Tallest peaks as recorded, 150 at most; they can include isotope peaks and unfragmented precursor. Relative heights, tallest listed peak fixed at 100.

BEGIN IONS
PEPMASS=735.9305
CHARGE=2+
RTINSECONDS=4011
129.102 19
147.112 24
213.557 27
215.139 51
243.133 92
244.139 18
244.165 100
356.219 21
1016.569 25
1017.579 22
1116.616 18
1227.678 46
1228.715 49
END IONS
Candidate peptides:
1. IELVLEPVSPKPK + a sodium ion in place of a proton (+21.982 Da) (site open), probability 40%
2. none of these, probability 60%
Ion assignments: 129.102 y1-H2O, 147.112 y1, 215.139 a2, 243.133 b2, 244.139 b2 M+1, 244.165 y2, 356.219 b3, 1016.569 y9, 1017.579 y9 M+1, 1227.678 b11, 1228.715 y11

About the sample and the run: Sample: Microbacterium sp. LEw-1055. Experimental condition: strain: Viu22. The digest was prepared with trypsin. Acquired on Q Exactive HF.